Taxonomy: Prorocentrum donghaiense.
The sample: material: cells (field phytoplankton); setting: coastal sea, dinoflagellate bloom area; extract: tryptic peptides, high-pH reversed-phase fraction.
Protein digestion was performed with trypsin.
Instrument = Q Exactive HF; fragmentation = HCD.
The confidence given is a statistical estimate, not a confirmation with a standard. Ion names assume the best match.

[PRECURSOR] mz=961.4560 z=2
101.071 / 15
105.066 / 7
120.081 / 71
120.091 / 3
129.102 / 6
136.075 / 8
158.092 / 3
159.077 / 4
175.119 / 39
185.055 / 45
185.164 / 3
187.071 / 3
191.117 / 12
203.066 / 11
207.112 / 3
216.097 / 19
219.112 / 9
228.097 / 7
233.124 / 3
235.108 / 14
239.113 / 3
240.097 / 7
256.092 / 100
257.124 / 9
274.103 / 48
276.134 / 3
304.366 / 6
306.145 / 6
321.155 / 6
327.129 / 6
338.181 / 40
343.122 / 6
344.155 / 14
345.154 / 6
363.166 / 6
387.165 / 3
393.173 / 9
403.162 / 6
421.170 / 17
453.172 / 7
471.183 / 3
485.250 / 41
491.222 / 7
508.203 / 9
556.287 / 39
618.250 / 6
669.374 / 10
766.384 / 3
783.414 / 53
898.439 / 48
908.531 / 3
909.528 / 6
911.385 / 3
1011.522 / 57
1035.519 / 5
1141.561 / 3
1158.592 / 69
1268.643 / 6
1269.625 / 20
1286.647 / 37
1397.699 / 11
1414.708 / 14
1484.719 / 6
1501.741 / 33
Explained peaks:
175.119,y1 +R
338.181,y2 +Y
485.250,y3 +F
556.287,y4 +A
669.374,y5 +L
783.414,y6 +N
898.439,y7 +D
1011.522,y8 +L
1158.592,y9 +F
1286.647,y10 +Q
1414.708,y11 +Q
1501.741,y12 +S
203.066,b2 +DS
274.103,b3 +A
421.170,b4 +F
508.203,b5 +S
911.385,b8 +QQF
158.092,y1-NH3
321.155,y2-NH3
766.384,y6-NH3
1141.561,y9-NH3
1268.643,y10-H2O
1269.625,y10-NH3
1484.719,y12-NH3
185.055,b2-H2O
256.092,b3-H2O
403.162,b4-H2O
618.250,b6-H2O
393.173,a4
159.077,int SA
191.117,int AF-CO
207.112,int FS-CO
216.097,int SQ
219.112,int AF
235.108,int FS
257.124,int QQ
276.134,int QF
306.145,int SAF
344.155,int SQQ
345.154,int FSQ-H2O
363.166,int FSQ
491.222,int FSQQ
101.071,immonium Q
120.081,immonium F
136.075,immonium Y
Match: DSAFSQQFLDNLAFYR - very strong, 99%
Modifications: none | Chemical formula: C88H124N22O27 | Error: -1.7 ppm | Matched intensity: 91% | Backbone bonds with an ion: 14 of 15 | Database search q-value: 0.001 | Measured neutral mass: 1920.897 Da